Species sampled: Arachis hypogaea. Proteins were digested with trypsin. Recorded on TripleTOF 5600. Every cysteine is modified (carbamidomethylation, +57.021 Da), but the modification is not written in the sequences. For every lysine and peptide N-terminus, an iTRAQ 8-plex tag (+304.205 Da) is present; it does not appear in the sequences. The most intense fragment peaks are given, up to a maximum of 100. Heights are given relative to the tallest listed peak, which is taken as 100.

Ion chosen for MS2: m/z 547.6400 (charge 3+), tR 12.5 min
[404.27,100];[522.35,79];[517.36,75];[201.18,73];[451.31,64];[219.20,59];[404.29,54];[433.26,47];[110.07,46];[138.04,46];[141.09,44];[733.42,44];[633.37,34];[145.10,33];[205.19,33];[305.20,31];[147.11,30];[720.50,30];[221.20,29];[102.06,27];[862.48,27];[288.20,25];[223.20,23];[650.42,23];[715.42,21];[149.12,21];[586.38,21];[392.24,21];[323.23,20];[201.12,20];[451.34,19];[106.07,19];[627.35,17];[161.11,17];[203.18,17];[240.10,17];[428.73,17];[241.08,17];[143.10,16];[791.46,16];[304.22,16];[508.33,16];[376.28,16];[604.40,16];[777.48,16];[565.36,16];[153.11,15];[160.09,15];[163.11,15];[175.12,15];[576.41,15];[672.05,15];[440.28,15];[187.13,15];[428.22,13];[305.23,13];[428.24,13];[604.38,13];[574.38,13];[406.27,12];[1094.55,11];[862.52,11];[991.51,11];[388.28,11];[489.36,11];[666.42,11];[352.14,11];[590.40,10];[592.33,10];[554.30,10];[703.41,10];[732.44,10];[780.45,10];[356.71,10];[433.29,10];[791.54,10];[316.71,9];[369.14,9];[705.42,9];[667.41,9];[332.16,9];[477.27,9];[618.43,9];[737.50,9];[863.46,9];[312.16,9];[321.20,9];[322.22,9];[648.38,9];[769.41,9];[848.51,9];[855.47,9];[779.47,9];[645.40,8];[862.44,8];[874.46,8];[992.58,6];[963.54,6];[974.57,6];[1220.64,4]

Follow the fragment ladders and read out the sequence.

The uncharged mass of the precursor at m/z 547.6400 (3+) is 1639.898 Da.

The y ions, taken from the C-terminus, build up from water plus a proton (19.018):
y1 451.31: +432.29 = K(+304.21)
y2 522.35: +71.04 = A
y3 650.42: +128.07 = Q
y4 779.47: +129.05 = E
Subtracting the last y ion from MH+: 861.44 = an unassigned stretch

b series from the N-terminal end, starting value H+ (1.007):
b1 404.27: +403.26 = V with the terminal +304.21
b2 517.36: +113.09 = L/I
b3 604.40: +87.04 = S
b4 733.42: +129.02 = E
b5 862.48: +129.06 = E
b6 991.51: +129.03 = E
Gap from the last b ion to MH+ - H2O: 631.38 = an unassigned stretch

Calculated mass 1639.924 Da; matched peptide VLSEEEQAK. These steps cannot tell L from I.

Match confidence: 99%
Interpreted peaks: a1 at 376.28; b1 at 404.27; y1 at 451.31; b2 at 517.36; y2 at 522.35; a3 at 576.41; b3-H2O at 586.38; b3 at 604.40; y3-NH3 at 633.37; y3 at 650.42; b4-H2O at 715.42; b4 at 733.42; y4 at 779.47; b5 at 862.48; b6 at 991.51; y8-NH3 at 1220.64